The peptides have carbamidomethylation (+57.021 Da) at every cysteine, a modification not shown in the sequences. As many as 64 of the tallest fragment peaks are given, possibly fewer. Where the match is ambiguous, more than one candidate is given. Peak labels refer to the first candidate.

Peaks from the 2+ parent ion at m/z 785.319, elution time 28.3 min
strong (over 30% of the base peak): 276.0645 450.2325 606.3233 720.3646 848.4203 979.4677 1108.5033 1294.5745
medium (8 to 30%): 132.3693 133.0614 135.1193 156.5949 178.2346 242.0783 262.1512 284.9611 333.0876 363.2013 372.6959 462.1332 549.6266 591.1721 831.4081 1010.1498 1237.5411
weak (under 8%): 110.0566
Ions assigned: y2 at 262.1512, y3 at 363.2013, y4 at 450.2325, y6 at 606.3233, y7 at 720.3646, y8 at 848.4203, y9 at 979.4677, y10 at 1108.5033, y11 at 1237.5411, y12 at 1294.5745, b2 at 276.0645, b3 at 333.0876, b4 at 462.1332, b5 at 591.1721, y8-NH3 at 831.4081
Peptide: DCGEEMQNGVSTSR
Chance of being right: 99%
Chemical formula: C58H96N20O27S2
Explained intensity: 81%
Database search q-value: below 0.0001
Observed mass: 1568.623 Da
Order not shown by the fragments: D1-C2, G9-V10, S13-R14

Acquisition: Protease for the digest: trypsin. Acquisition: HCD on Orbitrap Fusion Lumos.